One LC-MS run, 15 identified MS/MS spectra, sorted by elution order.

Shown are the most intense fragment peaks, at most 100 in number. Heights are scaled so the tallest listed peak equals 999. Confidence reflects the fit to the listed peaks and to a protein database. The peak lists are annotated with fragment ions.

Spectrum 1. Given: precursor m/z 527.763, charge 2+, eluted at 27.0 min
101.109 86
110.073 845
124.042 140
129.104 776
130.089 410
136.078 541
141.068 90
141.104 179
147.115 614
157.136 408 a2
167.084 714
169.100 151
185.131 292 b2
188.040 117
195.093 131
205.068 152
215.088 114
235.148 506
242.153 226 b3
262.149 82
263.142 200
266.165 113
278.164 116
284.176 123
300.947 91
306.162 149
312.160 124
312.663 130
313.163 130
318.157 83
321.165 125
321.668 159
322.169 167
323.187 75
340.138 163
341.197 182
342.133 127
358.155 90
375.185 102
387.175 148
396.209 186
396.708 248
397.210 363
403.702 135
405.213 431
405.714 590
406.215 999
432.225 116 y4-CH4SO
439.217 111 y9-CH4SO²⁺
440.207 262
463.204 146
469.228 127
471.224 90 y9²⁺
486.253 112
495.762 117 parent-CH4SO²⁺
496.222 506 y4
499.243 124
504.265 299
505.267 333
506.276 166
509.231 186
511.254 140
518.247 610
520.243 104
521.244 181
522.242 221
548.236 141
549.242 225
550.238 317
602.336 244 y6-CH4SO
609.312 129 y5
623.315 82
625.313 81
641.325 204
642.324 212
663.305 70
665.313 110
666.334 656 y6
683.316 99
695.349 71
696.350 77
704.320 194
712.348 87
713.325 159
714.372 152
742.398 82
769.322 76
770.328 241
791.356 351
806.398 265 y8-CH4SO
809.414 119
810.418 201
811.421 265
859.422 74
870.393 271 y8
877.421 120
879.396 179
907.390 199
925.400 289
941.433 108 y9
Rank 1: LAGM[Oxidation]GISM[Oxidation]SR
Posterior probability: 90%
Other contenders: -
Bond coverage: 6 of 9
Protein: GTPase HflX (hflX, A0A2X0R3B1)

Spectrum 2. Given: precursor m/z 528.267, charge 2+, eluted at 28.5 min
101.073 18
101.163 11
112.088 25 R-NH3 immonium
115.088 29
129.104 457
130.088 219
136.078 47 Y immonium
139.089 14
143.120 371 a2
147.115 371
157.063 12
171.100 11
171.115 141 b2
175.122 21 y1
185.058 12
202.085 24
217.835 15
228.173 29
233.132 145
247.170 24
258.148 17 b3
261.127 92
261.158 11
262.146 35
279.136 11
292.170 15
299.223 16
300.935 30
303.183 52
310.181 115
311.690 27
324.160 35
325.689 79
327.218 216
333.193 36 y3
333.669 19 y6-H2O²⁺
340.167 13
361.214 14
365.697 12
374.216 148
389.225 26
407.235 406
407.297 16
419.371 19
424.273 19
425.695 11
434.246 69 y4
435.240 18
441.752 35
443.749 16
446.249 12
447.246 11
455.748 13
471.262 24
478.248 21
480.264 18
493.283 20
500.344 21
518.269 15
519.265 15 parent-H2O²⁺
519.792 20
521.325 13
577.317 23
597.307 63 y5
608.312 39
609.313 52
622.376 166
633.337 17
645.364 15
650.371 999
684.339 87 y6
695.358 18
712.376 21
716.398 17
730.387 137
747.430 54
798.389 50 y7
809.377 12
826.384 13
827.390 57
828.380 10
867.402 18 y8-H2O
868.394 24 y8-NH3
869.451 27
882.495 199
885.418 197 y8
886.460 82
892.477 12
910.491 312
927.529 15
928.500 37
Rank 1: GISNSYTGTR
Posterior probability: 99%
Other contenders: -
Bond coverage: 7 of 9
Further peaks fit a co-eluting peptide: AVRPPEPYK, charge 2, m/z 528.80; its peaks: 147.115 (y1) | 310.181 (y2) | 327.218 (b3) | 407.235 (y3) | 424.273 (b4) | 521.325 (b5) | 633.337 (y5) | 650.371 (b6) | 730.387 (y6) | 747.430 (b7) | 910.491 (b8)

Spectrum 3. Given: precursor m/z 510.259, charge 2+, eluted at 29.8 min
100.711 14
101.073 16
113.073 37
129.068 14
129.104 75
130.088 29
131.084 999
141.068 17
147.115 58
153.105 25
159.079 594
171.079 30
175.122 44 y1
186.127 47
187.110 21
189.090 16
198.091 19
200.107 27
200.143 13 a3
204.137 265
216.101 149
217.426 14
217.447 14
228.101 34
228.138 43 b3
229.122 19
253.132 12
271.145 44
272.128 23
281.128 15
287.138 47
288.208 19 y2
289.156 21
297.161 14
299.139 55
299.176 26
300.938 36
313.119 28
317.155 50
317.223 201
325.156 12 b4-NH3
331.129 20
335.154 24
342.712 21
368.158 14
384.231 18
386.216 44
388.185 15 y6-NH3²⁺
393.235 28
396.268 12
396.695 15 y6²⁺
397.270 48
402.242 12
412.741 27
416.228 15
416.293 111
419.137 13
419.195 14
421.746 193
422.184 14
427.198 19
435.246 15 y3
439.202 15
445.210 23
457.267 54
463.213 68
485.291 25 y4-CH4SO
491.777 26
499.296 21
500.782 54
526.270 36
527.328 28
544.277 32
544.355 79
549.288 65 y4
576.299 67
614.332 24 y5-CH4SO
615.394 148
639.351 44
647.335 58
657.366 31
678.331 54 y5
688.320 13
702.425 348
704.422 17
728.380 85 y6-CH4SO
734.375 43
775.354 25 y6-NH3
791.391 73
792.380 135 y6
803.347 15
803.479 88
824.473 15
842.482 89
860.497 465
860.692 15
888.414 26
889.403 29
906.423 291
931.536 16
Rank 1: GGINENM[Oxidation]IR
Posterior probability: 90%
Other contenders: -
Bond coverage: 6 of 8
Protein: 50S RNA-binding protein (yqeI, A0A1D2LFP2)
Further peaks fit a co-eluting peptide: SAGTSAQVLGK, charge 2, m/z 509.79; its peaks: 147.115 (y1) | 159.079 (b2) | 204.137 (y2) | 216.101 (b3) | 317.223 (y3) | 416.293 (y4) | 544.355 (y5) | 615.394 (y6) | 702.425 (y7) | 803.479 (y8) | 860.497 (y9) | 931.536 (y10)

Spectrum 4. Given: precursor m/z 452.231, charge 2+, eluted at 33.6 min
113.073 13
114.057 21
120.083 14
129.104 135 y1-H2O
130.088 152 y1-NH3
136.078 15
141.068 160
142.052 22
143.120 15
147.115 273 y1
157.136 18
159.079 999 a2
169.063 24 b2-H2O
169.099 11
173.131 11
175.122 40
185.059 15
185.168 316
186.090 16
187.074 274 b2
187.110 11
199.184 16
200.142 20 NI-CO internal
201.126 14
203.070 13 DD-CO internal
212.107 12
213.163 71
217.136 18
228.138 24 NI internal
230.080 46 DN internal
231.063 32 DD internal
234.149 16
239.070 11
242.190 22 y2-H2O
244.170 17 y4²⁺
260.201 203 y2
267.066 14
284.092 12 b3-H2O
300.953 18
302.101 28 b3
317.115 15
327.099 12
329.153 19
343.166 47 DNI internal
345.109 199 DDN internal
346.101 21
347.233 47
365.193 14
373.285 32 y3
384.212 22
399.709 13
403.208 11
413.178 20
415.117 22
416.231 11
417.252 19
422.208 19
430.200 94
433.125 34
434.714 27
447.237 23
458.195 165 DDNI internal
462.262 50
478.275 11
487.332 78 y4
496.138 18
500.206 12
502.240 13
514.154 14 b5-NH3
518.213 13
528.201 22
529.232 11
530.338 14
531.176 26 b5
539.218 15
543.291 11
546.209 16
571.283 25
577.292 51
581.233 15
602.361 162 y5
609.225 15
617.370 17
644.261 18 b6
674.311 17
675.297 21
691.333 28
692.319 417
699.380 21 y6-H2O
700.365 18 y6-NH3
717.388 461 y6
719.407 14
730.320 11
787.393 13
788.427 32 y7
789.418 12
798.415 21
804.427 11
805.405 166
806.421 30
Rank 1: DADDNIIK
Posterior probability: 99%
Other contenders: -
Bond coverage: 7 of 7
Protein: Methionine--tRNA ligase (metS, A0A1D2KGM5)

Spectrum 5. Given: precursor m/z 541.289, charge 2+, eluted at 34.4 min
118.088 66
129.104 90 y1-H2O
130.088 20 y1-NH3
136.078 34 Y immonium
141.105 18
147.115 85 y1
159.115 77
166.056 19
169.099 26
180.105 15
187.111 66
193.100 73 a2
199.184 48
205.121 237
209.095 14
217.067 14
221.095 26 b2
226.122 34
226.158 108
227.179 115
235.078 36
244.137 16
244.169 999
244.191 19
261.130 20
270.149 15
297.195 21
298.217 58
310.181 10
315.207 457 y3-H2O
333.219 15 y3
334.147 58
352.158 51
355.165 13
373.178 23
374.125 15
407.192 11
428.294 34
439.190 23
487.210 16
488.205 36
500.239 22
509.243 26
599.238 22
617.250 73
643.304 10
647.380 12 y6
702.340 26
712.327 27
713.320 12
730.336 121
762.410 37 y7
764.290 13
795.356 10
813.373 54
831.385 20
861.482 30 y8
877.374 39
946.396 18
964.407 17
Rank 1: GYVDNTVSVK
Posterior probability: 99%
Other contenders: -
Bond coverage: 5 of 9
Further peaks fit a co-eluting peptide: DKEDEIM[Oxidation]SV, charge 2, m/z 541.25; its peaks: 118.088 (y1) | 205.121 (y2) | 352.158 (y3) | 373.178 (b3) | 488.205 (b4) | 617.250 (b5) | 730.336 (b6) | 877.374 (b7) | 964.407 (b8)

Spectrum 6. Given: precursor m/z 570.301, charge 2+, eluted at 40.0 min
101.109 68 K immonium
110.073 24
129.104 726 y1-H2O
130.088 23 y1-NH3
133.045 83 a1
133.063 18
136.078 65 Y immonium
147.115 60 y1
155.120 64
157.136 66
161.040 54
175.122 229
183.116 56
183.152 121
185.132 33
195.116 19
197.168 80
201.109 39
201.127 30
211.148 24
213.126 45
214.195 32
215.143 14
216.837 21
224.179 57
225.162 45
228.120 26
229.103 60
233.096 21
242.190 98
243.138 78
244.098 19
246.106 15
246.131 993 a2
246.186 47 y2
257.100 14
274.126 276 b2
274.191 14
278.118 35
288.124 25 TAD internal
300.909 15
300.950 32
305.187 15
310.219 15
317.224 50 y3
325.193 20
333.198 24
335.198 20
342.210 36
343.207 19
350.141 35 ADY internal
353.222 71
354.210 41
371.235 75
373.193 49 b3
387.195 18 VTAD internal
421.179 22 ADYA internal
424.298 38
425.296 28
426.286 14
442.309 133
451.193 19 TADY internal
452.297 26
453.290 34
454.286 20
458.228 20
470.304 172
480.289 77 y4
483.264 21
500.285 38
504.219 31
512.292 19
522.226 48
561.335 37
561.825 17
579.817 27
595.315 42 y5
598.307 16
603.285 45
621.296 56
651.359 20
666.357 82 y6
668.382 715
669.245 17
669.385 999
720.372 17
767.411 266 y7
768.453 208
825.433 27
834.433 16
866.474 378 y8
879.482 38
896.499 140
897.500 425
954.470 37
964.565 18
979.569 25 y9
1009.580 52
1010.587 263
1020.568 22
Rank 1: C[Carbamidomethyl]IVTADYAVK
Posterior probability: 99%
Other contenders: -
Bond coverage: 9 of 9
Further peaks fit a co-eluting peptide: KLEVPAPIDR, charge 2, m/z 569.34; its peaks: 175.122 (y1) | 242.190 (b2) | 371.235 (b3) | 470.304 (b4) | 668.382 (y6) | 896.499 (y8) | 1009.580 (y9)

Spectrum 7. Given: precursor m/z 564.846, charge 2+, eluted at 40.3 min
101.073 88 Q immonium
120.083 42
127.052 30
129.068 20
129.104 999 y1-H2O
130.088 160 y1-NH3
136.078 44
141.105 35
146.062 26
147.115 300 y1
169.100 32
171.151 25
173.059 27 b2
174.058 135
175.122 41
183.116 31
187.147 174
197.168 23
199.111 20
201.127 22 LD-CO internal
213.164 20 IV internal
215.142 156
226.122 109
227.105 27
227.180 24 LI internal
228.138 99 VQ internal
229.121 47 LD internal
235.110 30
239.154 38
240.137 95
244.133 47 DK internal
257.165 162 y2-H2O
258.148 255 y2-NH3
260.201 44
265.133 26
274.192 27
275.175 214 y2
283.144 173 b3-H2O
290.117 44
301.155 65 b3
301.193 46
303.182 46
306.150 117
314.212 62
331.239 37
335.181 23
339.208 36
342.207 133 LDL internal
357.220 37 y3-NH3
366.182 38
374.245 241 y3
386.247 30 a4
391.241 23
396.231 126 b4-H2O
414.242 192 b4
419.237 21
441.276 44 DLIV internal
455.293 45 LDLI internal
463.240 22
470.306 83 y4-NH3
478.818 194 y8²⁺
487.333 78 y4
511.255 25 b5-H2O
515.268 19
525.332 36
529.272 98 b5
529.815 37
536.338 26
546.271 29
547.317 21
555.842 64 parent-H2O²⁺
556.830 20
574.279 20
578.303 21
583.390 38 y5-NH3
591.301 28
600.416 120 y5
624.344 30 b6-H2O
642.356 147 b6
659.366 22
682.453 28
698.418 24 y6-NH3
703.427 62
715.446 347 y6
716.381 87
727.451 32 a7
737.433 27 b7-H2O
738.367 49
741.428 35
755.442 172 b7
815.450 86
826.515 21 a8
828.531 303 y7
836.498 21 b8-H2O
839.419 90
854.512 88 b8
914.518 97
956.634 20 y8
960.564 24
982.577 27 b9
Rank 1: GDKLDLIVQK
Posterior probability: 90%
Other contenders: -
Bond coverage: 8 of 9
Protein: Ribosomal RNA small subunit methyltransferase E (rsmE, A0A1D2LUY4)

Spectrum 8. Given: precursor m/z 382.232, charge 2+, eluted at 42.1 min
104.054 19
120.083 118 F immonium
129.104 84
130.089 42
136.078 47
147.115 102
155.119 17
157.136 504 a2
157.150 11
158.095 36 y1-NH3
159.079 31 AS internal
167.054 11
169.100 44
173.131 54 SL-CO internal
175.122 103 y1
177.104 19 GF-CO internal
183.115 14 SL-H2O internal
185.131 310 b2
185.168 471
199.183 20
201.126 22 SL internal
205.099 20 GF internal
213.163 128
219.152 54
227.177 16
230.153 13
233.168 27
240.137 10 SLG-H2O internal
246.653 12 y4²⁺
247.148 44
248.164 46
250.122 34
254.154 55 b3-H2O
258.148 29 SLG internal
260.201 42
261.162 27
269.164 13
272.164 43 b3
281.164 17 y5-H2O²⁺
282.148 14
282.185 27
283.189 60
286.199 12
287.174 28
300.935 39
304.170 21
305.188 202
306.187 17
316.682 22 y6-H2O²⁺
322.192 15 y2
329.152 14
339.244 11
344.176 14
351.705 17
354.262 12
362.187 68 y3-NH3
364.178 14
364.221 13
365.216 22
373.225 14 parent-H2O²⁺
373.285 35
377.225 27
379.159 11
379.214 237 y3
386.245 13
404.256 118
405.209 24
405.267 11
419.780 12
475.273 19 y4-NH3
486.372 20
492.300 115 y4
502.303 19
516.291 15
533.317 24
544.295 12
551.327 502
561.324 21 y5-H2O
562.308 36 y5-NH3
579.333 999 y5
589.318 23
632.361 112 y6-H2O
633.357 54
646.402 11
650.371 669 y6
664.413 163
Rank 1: IASLGFR
Posterior probability: 99%
Other contenders: -
Bond coverage: 6 of 6
Protein: DNA mismatch repair protein MutL (mutL, A0A2X0S420)

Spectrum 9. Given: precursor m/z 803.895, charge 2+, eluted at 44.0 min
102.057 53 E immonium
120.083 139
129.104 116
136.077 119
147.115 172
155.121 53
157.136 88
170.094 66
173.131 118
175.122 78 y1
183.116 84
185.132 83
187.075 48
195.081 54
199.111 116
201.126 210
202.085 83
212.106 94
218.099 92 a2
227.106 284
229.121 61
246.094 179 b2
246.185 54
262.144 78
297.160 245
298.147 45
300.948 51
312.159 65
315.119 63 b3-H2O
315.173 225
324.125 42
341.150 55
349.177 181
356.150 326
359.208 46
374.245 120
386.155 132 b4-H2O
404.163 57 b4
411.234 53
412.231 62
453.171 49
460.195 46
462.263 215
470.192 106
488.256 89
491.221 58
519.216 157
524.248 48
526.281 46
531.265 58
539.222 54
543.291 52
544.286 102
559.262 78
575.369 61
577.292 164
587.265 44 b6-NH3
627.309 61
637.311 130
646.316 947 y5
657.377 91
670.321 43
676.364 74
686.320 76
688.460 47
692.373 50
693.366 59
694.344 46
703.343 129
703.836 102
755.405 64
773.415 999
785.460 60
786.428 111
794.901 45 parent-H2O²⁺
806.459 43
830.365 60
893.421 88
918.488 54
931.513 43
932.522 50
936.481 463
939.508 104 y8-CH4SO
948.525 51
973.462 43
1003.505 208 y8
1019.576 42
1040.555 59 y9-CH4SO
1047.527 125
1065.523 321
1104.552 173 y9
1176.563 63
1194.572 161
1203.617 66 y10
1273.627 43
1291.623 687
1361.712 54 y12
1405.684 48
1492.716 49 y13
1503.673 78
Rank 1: NMSAVTPIM[Oxidation]NDELR
Posterior probability: 90%
Other contenders: -
Bond coverage: 7 of 13
Protein: Endonuclease MutS2 (mutSB, A0A1D2L830)
Further peaks fit a co-eluting peptide: ISNPEEYPVDLSDK, charge 2, m/z 803.39; its peaks: 147.115 (y1) | 201.126 (b2) | 262.144 (y2) | 315.173 (b3) | 349.177 (y3) | 462.263 (y4) | 577.292 (y5) | 676.364 (y6) | 773.415 (y7) | 936.481 (y8) | 1065.523 (y9) | 1194.572 (y10) | 1291.623 (y11)

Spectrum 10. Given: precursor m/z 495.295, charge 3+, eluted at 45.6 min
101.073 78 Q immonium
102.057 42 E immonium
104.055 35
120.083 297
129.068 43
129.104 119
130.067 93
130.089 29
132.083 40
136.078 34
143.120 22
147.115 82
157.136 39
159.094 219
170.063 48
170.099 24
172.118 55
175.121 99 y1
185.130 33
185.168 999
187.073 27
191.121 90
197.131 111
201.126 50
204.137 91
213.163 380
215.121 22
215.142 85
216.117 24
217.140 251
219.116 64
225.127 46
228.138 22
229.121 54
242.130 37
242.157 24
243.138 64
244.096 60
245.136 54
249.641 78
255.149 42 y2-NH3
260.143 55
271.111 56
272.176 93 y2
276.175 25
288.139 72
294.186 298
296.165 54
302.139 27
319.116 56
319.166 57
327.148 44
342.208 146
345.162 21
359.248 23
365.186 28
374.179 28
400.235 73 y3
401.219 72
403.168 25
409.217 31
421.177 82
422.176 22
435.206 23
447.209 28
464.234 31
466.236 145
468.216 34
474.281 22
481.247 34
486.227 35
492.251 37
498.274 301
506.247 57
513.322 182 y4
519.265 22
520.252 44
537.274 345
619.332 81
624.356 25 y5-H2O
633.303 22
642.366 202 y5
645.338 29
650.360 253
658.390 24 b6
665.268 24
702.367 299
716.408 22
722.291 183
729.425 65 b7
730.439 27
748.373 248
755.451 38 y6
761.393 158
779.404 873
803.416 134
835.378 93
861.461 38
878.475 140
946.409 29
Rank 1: TKVTIDALEIQPR
Posterior probability: 90%
Other contenders: -
Bond coverage: 7 of 12
Further peaks fit a co-eluting peptide: LVEIAGDFK, charge 2, m/z 496.28; its peaks: 147.115 (y1) | 213.163 (b2) | 294.186 (y2) | 342.208 (b3) | 409.217 (y3) | 466.236 (y4) | 537.274 (y5) | 650.360 (y6) | 779.404 (y7) | 878.475 (y8)

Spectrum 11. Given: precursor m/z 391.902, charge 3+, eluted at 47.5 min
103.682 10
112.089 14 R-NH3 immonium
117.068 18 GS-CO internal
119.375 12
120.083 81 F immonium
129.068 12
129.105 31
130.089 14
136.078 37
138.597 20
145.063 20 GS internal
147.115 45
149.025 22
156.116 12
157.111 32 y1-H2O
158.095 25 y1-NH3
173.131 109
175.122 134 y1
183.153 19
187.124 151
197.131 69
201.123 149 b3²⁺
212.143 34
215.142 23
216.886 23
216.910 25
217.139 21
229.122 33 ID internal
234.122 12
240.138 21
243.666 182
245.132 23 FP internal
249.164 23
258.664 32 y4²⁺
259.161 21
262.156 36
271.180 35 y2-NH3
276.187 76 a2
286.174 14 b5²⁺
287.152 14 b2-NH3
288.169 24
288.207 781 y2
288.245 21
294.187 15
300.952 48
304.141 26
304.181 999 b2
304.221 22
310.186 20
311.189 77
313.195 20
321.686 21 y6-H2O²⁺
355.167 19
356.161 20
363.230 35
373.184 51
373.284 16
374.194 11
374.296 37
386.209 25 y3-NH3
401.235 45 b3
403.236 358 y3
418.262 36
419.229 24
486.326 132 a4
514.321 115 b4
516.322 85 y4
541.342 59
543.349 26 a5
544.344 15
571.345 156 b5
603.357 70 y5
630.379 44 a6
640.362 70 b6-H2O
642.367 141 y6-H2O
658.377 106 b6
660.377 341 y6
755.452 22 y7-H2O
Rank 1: RFPIGSIDIR
Posterior probability: 99%
Other contenders: -
Bond coverage: 8 of 9
Protein: lipoate--protein ligase (lplJ, A0A1D2LUD1)

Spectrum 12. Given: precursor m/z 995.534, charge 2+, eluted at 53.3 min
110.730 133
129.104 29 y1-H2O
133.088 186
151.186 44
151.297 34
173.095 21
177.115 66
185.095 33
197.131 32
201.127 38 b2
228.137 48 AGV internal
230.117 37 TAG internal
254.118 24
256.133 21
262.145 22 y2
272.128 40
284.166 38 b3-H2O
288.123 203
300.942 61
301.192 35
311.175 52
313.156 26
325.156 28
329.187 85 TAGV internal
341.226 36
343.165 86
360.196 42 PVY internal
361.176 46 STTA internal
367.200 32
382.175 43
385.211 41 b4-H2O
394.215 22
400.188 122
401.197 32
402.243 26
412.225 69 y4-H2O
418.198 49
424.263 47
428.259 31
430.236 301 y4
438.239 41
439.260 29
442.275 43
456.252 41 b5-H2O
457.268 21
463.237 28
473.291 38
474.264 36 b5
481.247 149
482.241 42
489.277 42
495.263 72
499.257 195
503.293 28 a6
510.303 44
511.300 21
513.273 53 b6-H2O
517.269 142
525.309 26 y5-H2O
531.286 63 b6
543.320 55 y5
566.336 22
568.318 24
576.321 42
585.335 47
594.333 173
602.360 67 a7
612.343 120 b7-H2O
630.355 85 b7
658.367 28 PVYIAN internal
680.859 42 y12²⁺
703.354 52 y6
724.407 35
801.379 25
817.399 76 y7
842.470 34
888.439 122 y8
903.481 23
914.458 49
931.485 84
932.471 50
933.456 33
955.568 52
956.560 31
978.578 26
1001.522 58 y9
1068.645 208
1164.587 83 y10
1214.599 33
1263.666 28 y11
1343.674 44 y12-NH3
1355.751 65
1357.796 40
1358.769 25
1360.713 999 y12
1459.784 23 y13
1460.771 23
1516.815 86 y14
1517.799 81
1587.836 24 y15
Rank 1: ISTTAGVPVYIANC[Carbamidomethyl]LPADK
Posterior probability: 99%
Other contenders: -
Bond coverage: 14 of 18

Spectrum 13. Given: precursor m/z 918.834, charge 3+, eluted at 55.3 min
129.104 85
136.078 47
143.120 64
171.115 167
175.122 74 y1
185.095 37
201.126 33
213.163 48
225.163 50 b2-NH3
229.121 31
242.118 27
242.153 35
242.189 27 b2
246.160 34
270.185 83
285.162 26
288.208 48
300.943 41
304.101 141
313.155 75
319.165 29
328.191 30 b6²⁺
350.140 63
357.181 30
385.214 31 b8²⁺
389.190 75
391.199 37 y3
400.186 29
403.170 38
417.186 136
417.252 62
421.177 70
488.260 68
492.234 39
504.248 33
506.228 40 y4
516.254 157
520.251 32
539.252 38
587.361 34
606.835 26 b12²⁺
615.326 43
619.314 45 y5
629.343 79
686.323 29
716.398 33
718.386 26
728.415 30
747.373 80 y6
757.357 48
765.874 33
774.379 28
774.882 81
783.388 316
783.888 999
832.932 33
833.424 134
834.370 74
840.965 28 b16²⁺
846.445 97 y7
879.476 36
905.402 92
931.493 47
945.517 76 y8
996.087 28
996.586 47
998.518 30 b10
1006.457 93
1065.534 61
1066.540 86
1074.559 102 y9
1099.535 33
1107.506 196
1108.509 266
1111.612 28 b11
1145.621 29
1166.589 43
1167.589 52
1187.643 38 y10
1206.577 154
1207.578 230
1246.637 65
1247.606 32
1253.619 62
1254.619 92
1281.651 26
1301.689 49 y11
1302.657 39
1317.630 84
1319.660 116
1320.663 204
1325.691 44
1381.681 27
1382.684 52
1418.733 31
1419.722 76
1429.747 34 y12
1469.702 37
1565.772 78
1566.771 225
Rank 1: KLPGQMGGTQITIQNLEVVQIDSER
Posterior probability: 90%
Other contenders: -
Bond coverage: 17 of 24
Protein: Large ribosomal subunit protein uL3 (rplC, A0A1D2JVA2)
Further peaks fit a co-eluting peptide: GMDIVIVTTANTDEEAR, charge 2, m/z 917.96; its peaks: 246.160 (y2) | 304.101 (b3) | 417.186 (b4) | 504.248 (y4) | 516.254 (b5) | 629.343 (b6) | 728.415 (b7) | 834.370 (y7) | 1006.457 (y9) | 1107.506 (y10) | 1206.577 (y11) | 1319.660 (y12) | 1418.733 (y13)

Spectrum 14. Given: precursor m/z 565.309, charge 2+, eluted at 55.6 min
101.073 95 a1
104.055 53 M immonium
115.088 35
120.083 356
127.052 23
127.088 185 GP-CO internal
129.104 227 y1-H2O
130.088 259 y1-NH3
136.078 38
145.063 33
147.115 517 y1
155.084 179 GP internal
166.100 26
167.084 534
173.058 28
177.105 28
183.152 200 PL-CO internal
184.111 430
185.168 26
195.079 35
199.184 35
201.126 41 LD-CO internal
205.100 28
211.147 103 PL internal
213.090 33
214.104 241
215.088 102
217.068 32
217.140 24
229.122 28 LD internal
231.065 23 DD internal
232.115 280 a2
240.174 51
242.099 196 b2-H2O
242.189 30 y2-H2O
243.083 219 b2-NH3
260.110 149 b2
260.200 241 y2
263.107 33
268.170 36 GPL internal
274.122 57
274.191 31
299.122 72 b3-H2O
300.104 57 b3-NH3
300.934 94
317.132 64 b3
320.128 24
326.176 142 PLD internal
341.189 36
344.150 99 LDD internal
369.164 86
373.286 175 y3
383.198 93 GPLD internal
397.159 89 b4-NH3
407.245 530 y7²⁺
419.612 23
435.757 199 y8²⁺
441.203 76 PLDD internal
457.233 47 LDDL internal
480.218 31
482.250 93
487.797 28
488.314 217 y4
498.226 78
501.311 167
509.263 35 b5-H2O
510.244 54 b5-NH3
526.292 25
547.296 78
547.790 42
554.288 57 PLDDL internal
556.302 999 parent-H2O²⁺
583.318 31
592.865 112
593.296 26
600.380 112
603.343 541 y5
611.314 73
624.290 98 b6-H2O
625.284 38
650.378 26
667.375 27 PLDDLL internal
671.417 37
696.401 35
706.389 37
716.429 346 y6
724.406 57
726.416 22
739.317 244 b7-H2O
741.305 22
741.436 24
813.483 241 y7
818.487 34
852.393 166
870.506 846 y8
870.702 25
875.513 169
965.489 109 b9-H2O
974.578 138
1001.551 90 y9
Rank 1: QMGPLDDLLK
Posterior probability: 99%
Other contenders: -
Bond coverage: 9 of 9
Protein: Signal recognition particle protein (ffh, A0A1D2K7G6)

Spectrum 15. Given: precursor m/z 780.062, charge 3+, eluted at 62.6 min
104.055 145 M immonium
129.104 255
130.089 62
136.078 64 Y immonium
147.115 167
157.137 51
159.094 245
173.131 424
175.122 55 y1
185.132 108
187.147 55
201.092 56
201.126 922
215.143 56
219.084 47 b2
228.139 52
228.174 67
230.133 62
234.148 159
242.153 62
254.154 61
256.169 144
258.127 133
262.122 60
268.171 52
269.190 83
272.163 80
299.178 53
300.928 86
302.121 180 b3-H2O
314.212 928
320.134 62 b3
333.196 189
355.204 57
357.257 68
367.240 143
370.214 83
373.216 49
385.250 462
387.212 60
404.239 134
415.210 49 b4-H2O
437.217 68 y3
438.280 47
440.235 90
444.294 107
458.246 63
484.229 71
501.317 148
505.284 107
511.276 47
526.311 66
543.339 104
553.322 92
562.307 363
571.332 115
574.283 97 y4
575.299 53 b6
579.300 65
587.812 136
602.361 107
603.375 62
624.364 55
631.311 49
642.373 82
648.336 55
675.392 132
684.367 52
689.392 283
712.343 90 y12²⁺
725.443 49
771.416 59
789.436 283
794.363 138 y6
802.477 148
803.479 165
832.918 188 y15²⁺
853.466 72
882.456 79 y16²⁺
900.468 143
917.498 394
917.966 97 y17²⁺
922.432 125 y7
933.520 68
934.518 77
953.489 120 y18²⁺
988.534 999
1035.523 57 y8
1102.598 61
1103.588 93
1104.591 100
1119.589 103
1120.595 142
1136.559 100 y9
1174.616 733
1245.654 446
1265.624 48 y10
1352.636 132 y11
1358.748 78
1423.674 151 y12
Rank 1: MSTLAAVGAIASETIQGYHFDR
Posterior probability: 90%
Other contenders: -
Bond coverage: 16 of 21
Protein: DeoR/GlpR transcriptional regulator (fruR, A0A1D2KVH2)

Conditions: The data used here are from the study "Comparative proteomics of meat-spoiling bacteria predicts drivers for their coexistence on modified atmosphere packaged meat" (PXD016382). Recorded for this sample: material: bacterial cells; medium: meat simulation medium; time: exponential growth phase. The proteins had been digested by trypsin. The measurements used Q Exactive HF-X as the mass spectrometer and HCD for fragmentation.